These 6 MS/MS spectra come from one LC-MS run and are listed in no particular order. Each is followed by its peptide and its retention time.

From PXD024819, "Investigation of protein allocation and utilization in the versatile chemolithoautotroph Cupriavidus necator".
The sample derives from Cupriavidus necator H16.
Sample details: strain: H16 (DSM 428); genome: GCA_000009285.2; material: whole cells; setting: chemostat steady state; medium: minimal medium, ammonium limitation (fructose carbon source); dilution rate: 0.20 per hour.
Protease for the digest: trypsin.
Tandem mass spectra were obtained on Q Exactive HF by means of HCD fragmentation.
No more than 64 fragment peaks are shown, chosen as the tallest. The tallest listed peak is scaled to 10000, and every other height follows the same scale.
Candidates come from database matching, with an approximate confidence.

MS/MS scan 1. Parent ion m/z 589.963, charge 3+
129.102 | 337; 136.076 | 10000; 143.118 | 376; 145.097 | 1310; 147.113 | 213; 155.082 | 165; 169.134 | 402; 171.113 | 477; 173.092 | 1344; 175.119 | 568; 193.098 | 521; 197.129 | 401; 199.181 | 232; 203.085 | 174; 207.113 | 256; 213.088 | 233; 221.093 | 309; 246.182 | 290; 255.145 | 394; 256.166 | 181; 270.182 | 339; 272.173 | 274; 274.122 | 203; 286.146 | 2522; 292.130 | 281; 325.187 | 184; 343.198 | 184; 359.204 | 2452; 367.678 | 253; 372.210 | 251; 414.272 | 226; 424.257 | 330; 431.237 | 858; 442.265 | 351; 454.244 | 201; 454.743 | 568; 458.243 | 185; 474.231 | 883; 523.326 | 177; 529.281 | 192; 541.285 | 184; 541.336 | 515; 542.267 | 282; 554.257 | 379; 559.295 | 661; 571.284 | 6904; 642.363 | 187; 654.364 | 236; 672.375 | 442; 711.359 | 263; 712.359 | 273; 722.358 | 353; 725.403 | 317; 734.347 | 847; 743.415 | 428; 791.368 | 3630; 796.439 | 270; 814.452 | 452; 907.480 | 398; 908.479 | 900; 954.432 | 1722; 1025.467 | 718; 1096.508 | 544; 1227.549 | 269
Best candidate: TALGVVMAAYGYPDSPR
Confidence: confident
Assigned peaks:
129.102 | 337 <?>; 136.076 | 10000 <Y immonium>; 143.118 | 376 <int LG-CO>; 145.097 | 1310 <a2>; 147.113 | 213 <?>; 155.082 | 165 <b2-H2O>; 169.134 | 402 <?>; 171.113 | 477 <int LG>; 173.092 | 1344 <b2>; 175.119 | 568 <y1>; 193.098 | 521 <int YG-CO>; 197.129 | 401 <?>; 199.181 | 232 <?>; 203.085 | 174 <int MA>; 207.113 | 256 <?>; 213.088 | 233 <int PD>; 221.093 | 309 <int YG>; 246.182 | 290 <?>; 255.145 | 394 <y2-NH3>; 256.166 | 181 <int GVV>; 270.182 | 339 <int LGV>; 272.173 | 274 <y2>; 274.122 | 203 <int MAA>; 286.146 | 2522 <y5 2+>; 292.130 | 281 <int AYG>; 325.187 | 184 <b4-H2O>; 343.198 | 184 <b4>; 359.204 | 2452 <y3>; 367.678 | 253 <y6 2+>; 372.210 | 251 <?>; 414.272 | 226 <a5>; 424.257 | 330 <b5-H2O>; 431.237 | 858 <?>; 442.265 | 351 <b5>; 454.244 | 201 <?>; 454.743 | 568 <?>; 458.243 | 185 <?>; 474.231 | 883 <y4>; 523.326 | 177 <b6-H2O>; 529.281 | 192 <?>; 541.285 | 184 <?>; 541.336 | 515 <b6>; 542.267 | 282 <?>; 554.257 | 379 <y5-NH3>; 559.295 | 661 <?>; 571.284 | 6904 <y5>; 642.363 | 187 <?>; 654.364 | 236 <b7-H2O>; 672.375 | 442 <b7>; 711.359 | 263 <?>; 712.359 | 273 <?>; 722.358 | 353 <?>; 725.403 | 317 <b8-H2O>; 734.347 | 847 <y6>; 743.415 | 428 <b8>; 791.368 | 3630 <y7>; 796.439 | 270 <b9-H2O>; 814.452 | 452 <b9>; 907.480 | 398 <?>; 908.479 | 900 <?>; 954.432 | 1722 <y8>; 1025.467 | 718 <y9>; 1096.508 | 544 <y10>; 1227.549 | 269 <y11>
Recorded at 52.2 min

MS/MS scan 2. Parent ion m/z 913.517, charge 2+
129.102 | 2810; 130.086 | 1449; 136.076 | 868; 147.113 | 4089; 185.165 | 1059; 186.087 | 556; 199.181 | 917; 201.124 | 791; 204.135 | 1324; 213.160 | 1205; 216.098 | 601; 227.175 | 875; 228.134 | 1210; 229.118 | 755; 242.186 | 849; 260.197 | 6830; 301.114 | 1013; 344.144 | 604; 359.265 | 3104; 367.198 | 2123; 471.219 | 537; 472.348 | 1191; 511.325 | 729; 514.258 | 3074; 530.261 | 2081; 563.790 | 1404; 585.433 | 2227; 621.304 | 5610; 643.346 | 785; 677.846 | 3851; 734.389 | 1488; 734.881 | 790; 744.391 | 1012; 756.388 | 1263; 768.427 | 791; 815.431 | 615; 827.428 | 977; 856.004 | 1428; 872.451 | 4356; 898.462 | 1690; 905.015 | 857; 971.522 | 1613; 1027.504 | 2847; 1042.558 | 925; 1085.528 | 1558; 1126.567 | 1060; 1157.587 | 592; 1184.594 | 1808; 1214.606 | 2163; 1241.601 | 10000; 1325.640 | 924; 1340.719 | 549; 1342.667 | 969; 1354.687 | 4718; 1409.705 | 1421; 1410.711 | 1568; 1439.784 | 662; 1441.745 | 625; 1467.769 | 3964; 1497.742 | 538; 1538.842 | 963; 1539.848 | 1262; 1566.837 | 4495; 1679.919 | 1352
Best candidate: DIERLEAAEVDLLVLK
Confidence: confident
Assigned peaks:
129.102 | 2810 <y1-H2O>; 130.086 | 1449 <y1-NH3>; 136.076 | 868 <?>; 147.113 | 4089 <y1>; 185.165 | 1059 <int LV-CO>; 186.087 | 556 <?>; 199.181 | 917 <int LL-CO>; 201.124 | 791 <a2>; 204.135 | 1324 <?>; 213.160 | 1205 <int LV>; 216.098 | 601 <?>; 227.175 | 875 <int LL>; 228.134 | 1210 <?>; 229.118 | 755 <b2>; 242.186 | 849 <y2-H2O>; 260.197 | 6830 <y2>; 301.114 | 1013 <?>; 344.144 | 604 <int EVD>; 359.265 | 3104 <y3>; 367.198 | 2123 <?>; 471.219 | 537 <?>; 472.348 | 1191 <y4>; 511.325 | 729 <?>; 514.258 | 3074 <b4>; 530.261 | 2081 <?>; 563.790 | 1404 <b10 2+>; 585.433 | 2227 <y5>; 621.304 | 5610 <b11 2+>; 643.346 | 785 <?>; 677.846 | 3851 <b12 2+>; 734.389 | 1488 <b13 2+>; 734.881 | 790 <?>; 744.391 | 1012 <?>; 756.388 | 1263 <b6>; 768.427 | 791 <?>; 815.431 | 615 <?>; 827.428 | 977 <b7>; 856.004 | 1428 <y15 2+>; 872.451 | 4356 <?>; 898.462 | 1690 <b8>; 905.015 | 857 <?>; 971.522 | 1613 <?>; 1027.504 | 2847 <b9>; 1042.558 | 925 <?>; 1085.528 | 1558 <?>; 1126.567 | 1060 <b10>; 1157.587 | 592 <?>; 1184.594 | 1808 <?>; 1214.606 | 2163 <?>; 1241.601 | 10000 <b11>; 1325.640 | 924 <?>; 1340.719 | 549 <?>; 1342.667 | 969 <?>; 1354.687 | 4718 <b12>; 1409.705 | 1421 <?>; 1410.711 | 1568 <?>; 1439.784 | 662 <?>; 1441.745 | 625 <?>; 1467.769 | 3964 <b13>; 1497.742 | 538 <?>; 1538.842 | 963 <a14>; 1539.848 | 1262 <a14 iso1>; 1566.837 | 4495 <b14>; 1679.919 | 1352 <b15>
Recorded at 59.5 min

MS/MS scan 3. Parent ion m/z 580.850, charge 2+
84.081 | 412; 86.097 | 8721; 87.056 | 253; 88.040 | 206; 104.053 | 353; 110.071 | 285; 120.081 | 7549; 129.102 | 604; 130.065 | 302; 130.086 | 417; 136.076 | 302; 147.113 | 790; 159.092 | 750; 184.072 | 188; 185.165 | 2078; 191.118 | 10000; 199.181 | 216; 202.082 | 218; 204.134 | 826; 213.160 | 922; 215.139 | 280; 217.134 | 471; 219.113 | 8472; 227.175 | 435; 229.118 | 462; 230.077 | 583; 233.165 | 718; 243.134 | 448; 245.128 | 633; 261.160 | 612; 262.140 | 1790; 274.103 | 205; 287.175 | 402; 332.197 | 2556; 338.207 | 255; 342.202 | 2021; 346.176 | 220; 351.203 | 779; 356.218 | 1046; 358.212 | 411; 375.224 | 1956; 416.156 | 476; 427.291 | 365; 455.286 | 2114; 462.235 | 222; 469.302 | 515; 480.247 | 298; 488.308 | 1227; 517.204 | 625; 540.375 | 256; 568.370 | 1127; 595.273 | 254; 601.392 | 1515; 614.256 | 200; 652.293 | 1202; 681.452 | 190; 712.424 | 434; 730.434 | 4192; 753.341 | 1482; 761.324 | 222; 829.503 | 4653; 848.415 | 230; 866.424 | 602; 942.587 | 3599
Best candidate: AFLVELLIDK
Confidence: confident
Assigned peaks:
84.081 | 412 <K-NH3 immonium>; 86.097 | 8721 <L/I immonium>; 87.056 | 253 <?>; 88.040 | 206 <D immonium>; 104.053 | 353 <?>; 110.071 | 285 <?>; 120.081 | 7549 <F immonium>; 129.102 | 604 <y1-H2O>; 130.065 | 302 <?>; 130.086 | 417 <y1-NH3>; 136.076 | 302 <?>; 147.113 | 790 <y1>; 159.092 | 750 <?>; 184.072 | 188 <?>; 185.165 | 2078 <int LV-CO>; 191.118 | 10000 <a2>; 199.181 | 216 <int LL-CO>; 202.082 | 218 <?>; 204.134 | 826 <?>; 213.160 | 922 <int LV>; 215.139 | 280 <int EL-CO>; 217.134 | 471 <?>; 219.113 | 8472 <b2>; 227.175 | 435 <int LL>; 229.118 | 462 <int VE>; 230.077 | 583 <?>; 233.165 | 718 <int FL-CO>; 243.134 | 448 <int EL>; 245.128 | 633 <?>; 261.160 | 612 <int FL>; 262.140 | 1790 <y2>; 274.103 | 205 <?>; 287.175 | 402 <?>; 332.197 | 2556 <b3>; 338.207 | 255 <int ELL-H2O>; 342.202 | 2021 <int LVE>; 346.176 | 220 <?>; 351.203 | 779 <?>; 356.218 | 1046 <int ELL>; 358.212 | 411 <?>; 375.224 | 1956 <y3>; 416.156 | 476 <?>; 427.291 | 365 <?>; 455.286 | 2114 <int LVEL>; 462.235 | 222 <?>; 469.302 | 515 <int ELLI>; 480.247 | 298 <?>; 488.308 | 1227 <y4>; 517.204 | 625 <?>; 540.375 | 256 <?>; 568.370 | 1127 <?>; 595.273 | 254 <?>; 601.392 | 1515 <y5>; 614.256 | 200 <?>; 652.293 | 1202 <?>; 681.452 | 190 <?>; 712.424 | 434 <y6-H2O>; 730.434 | 4192 <y6>; 753.341 | 1482 <?>; 761.324 | 222 <?>; 829.503 | 4653 <y7>; 848.415 | 230 <?>; 866.424 | 602 <?>; 942.587 | 3599 <y8>
Recorded at 63.4 min

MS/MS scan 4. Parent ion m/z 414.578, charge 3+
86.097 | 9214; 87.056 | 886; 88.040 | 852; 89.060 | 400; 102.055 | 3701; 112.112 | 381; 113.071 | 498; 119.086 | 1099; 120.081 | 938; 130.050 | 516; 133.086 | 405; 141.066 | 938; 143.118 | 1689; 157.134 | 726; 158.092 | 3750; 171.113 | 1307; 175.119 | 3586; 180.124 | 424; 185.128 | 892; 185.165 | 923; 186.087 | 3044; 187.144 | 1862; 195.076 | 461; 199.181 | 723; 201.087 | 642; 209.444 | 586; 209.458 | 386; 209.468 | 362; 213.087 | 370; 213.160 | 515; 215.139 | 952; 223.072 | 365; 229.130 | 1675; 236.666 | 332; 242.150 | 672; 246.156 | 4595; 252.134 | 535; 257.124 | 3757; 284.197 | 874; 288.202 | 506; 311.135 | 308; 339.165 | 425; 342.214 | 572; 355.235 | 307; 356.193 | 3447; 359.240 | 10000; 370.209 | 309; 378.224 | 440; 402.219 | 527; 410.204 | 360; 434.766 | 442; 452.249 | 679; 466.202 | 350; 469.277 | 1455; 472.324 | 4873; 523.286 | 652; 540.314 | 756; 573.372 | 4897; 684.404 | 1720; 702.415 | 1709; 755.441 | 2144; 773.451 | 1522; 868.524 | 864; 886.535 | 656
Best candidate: NAAVLAETLIAR
Confidence: confident
Assigned peaks:
86.097 | 9214 <L/I immonium>; 87.056 | 886 <a1>; 88.040 | 852 <?>; 89.060 | 400 <?>; 102.055 | 3701 <E immonium>; 112.112 | 381 <?>; 113.071 | 498 <?>; 119.086 | 1099 <?>; 120.081 | 938 <?>; 130.050 | 516 <?>; 133.086 | 405 <?>; 141.066 | 938 <?>; 143.118 | 1689 <int AV-CO>; 157.134 | 726 <int LA-CO>; 158.092 | 3750 <a2>; 171.113 | 1307 <int AV>; 175.119 | 3586 <y1>; 180.124 | 424 <y3 2+>; 185.128 | 892 <int LA>; 185.165 | 923 <int VL-CO>; 186.087 | 3044 <b2>; 187.144 | 1862 <int TL-CO>; 195.076 | 461 <?>; 199.181 | 723 <?>; 201.087 | 642 <int AE>; 209.444 | 586 <?>; 209.458 | 386 <?>; 209.468 | 362 <?>; 213.087 | 370 <?>; 213.160 | 515 <int VL>; 215.139 | 952 <int TL>; 223.072 | 365 <?>; 229.130 | 1675 <a3>; 236.666 | 332 <y4 2+>; 242.150 | 672 <int AAV>; 246.156 | 4595 <y2>; 252.134 | 535 <?>; 257.124 | 3757 <b3>; 284.197 | 874 <int AVL>; 288.202 | 506 <?>; 311.135 | 308 <?>; 339.165 | 425 <b4-NH3>; 342.214 | 572 <y3-NH3>; 355.235 | 307 <int AAVL>; 356.193 | 3447 <b4>; 359.240 | 10000 <y3>; 370.209 | 309 <?>; 378.224 | 440 <y7-H2O 2+>; 402.219 | 527 <?>; 410.204 | 360 <?>; 434.766 | 442 <y8-H2O 2+>; 452.249 | 679 <b5-NH3>; 466.202 | 350 <?>; 469.277 | 1455 <b5>; 472.324 | 4873 <y4>; 523.286 | 652 <b6-NH3>; 540.314 | 756 <b6>; 573.372 | 4897 <y5>; 684.404 | 1720 <y6-H2O>; 702.415 | 1709 <y6>; 755.441 | 2144 <y7-H2O>; 773.451 | 1522 <y7>; 868.524 | 864 <y8-H2O>; 886.535 | 656 <y8>
Recorded at 48.1 min

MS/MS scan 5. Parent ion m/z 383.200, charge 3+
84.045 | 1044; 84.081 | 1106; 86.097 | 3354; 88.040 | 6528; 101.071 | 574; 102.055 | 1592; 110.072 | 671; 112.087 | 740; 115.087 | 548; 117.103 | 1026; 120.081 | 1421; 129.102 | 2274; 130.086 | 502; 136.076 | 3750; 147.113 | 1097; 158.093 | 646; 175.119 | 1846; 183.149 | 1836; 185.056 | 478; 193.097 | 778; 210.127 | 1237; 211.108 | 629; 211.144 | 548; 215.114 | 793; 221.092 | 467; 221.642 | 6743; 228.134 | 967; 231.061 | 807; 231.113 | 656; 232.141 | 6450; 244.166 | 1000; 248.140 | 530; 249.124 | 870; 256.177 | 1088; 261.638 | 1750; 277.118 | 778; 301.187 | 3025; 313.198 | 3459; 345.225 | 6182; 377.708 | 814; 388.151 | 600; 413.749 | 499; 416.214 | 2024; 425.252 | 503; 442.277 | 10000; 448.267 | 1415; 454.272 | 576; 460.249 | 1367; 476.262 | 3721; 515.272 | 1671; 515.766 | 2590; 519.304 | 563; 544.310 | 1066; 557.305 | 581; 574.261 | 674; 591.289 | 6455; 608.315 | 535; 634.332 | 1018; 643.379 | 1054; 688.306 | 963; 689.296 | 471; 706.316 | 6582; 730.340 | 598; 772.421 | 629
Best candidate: RVGYDDPIGR
Confidence: confident
Assigned peaks:
84.045 | 1044 <?>; 84.081 | 1106 <?>; 86.097 | 3354 <L/I immonium>; 88.040 | 6528 <D immonium>; 101.071 | 574 <?>; 102.055 | 1592 <?>; 110.072 | 671 <?>; 112.087 | 740 <R-NH3 immonium>; 115.087 | 548 <?>; 117.103 | 1026 <?>; 120.081 | 1421 <b2-NH3 2+>; 129.102 | 2274 <?>; 130.086 | 502 <?>; 136.076 | 3750 <Y immonium>; 147.113 | 1097 <?>; 158.093 | 646 <y1-NH3>; 175.119 | 1846 <y1>; 183.149 | 1836 <int PI-CO>; 185.056 | 478 <?>; 193.097 | 778 <int GY-CO>; 210.127 | 1237 <?>; 211.108 | 629 <?>; 211.144 | 548 <int PI>; 215.114 | 793 <y2-NH3>; 221.092 | 467 <int GY>; 221.642 | 6743 <y4 2+>; 228.134 | 967 <?>; 231.061 | 807 <int DD>; 231.113 | 656 <?>; 232.141 | 6450 <y2>; 244.166 | 1000 <?>; 248.140 | 530 <?>; 249.124 | 870 <?>; 256.177 | 1088 <b2>; 261.638 | 1750 <?>; 277.118 | 778 <?>; 301.187 | 3025 <?>; 313.198 | 3459 <b3>; 345.225 | 6182 <y3>; 377.708 | 814 <?>; 388.151 | 600 <?>; 413.749 | 499 <?>; 416.214 | 2024 <?>; 425.252 | 503 <y4-NH3>; 442.277 | 10000 <y4>; 448.267 | 1415 <a4>; 454.272 | 576 <?>; 460.249 | 1367 <?>; 476.262 | 3721 <b4>; 515.272 | 1671 <?>; 515.766 | 2590 <?>; 519.304 | 563 <?>; 544.310 | 1066 <?>; 557.305 | 581 <y5>; 574.261 | 674 <b5-NH3>; 591.289 | 6455 <b5>; 608.315 | 535 <?>; 634.332 | 1018 <?>; 643.379 | 1054 <?>; 688.306 | 963 <b6-H2O>; 689.296 | 471 <b6-NH3>; 706.316 | 6582 <b6>; 730.340 | 598 <?>; 772.421 | 629 <?>
Recorded at 23.7 min

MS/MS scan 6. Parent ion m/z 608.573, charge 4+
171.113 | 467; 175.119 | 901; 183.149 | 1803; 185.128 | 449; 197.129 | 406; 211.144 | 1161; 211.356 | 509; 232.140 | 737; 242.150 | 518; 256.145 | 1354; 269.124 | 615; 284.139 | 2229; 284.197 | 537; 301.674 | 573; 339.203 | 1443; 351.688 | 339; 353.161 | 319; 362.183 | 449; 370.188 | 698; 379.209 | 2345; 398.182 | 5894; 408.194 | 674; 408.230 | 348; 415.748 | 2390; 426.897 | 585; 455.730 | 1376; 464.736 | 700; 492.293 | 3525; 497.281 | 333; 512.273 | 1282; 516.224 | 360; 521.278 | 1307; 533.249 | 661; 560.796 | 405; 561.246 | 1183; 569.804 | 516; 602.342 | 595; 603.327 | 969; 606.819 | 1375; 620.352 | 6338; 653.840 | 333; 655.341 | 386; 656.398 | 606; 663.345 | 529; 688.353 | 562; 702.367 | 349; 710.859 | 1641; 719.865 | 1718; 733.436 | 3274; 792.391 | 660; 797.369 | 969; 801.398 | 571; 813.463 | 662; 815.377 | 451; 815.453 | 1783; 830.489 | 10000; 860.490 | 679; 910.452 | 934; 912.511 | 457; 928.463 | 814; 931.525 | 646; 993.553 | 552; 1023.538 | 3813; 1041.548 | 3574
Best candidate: EPHGVTGHIIPWNYPLQIFGR
Confidence: confident
Assigned peaks:
171.113 | 467 <?>; 175.119 | 901 <y1>; 183.149 | 1803 <int IP-CO>; 185.128 | 449 <?>; 197.129 | 406 <?>; 211.144 | 1161 <int IP>; 211.356 | 509 <?>; 232.140 | 737 <y2>; 242.150 | 518 <int LQ>; 256.145 | 1354 <int PW-CO>; 269.124 | 615 <?>; 284.139 | 2229 <int PW>; 284.197 | 537 <?>; 301.674 | 573 <?>; 339.203 | 1443 <int PLQ>; 351.688 | 339 <?>; 353.161 | 319 <?>; 362.183 | 449 <y3-NH3>; 370.188 | 698 <?>; 379.209 | 2345 <y3>; 398.182 | 5894 <int PWN>; 408.194 | 674 <b8 2+>; 408.230 | 348 <?>; 415.748 | 2390 <y7 2+>; 426.897 | 585 <?>; 455.730 | 1376 <b9-H2O 2+>; 464.736 | 700 <b9 2+>; 492.293 | 3525 <y4>; 497.281 | 333 <y8 2+>; 512.273 | 1282 <b10-H2O 2+>; 516.224 | 360 <?>; 521.278 | 1307 <b10 2+>; 533.249 | 661 <?>; 560.796 | 405 <b11-H2O 2+>; 561.246 | 1183 <int PWNY>; 569.804 | 516 <b11 2+>; 602.342 | 595 <?>; 603.327 | 969 <y5-NH3>; 606.819 | 1375 <?>; 620.352 | 6338 <y5>; 653.840 | 333 <b12-H2O 2+>; 655.341 | 386 <?>; 656.398 | 606 <?>; 663.345 | 529 <?>; 688.353 | 562 <?>; 702.367 | 349 <?>; 710.859 | 1641 <b13-H2O 2+>; 719.865 | 1718 <b13 2+>; 733.436 | 3274 <y6>; 792.391 | 660 <b14-H2O 2+>; 797.369 | 969 <b8-H2O>; 801.398 | 571 <b14 2+>; 813.463 | 662 <y7-NH3>; 815.377 | 451 <b8>; 815.453 | 1783 <?>; 830.489 | 10000 <y7>; 860.490 | 679 <?>; 910.452 | 934 <b9-H2O>; 912.511 | 457 <?>; 928.463 | 814 <b9>; 931.525 | 646 <?>; 993.553 | 552 <y8>; 1023.538 | 3813 <b10-H2O>; 1041.548 | 3574 <b10>
Recorded at 55.5 min